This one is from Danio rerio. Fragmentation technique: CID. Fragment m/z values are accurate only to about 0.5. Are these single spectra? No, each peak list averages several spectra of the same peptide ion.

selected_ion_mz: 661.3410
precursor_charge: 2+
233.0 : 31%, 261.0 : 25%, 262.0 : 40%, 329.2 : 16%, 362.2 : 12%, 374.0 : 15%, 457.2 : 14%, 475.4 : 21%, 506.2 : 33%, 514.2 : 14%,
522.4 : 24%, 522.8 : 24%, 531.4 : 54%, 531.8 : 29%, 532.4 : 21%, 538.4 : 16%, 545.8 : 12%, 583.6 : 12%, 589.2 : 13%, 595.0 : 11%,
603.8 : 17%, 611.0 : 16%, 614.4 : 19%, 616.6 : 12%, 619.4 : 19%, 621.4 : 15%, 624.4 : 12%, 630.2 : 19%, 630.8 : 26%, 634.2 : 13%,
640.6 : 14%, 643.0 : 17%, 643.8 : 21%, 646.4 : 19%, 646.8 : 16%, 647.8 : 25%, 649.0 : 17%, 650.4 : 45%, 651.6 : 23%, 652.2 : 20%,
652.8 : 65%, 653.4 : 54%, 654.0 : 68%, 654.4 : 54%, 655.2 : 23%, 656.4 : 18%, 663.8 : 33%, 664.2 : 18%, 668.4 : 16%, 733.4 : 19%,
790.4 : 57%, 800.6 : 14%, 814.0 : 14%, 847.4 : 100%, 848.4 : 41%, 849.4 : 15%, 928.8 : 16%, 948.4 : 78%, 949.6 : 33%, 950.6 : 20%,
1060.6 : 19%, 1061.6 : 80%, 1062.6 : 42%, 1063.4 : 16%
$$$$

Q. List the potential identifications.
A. FIITGGNLEDSR
Certainty: very strong

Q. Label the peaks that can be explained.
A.
m/z 233.0: a2
m/z 261.0: b2
m/z 262.0: y2
m/z 457.2: b4-18
m/z 475.4: b4
m/z 506.2: y4
m/z 514.2: b5-18
m/z 531.4: y10(2+)
m/z 589.2: b6
m/z 619.4: y5
m/z 652.8: p-18(2+)
m/z 733.4: y6
m/z 790.4: y7
m/z 847.4: y8
m/z 848.4: y8 M+1
m/z 948.4: y9
m/z 949.6: y9 M+1
m/z 1060.6: b10
m/z 1061.6: y10
m/z 1062.6: y10 M+1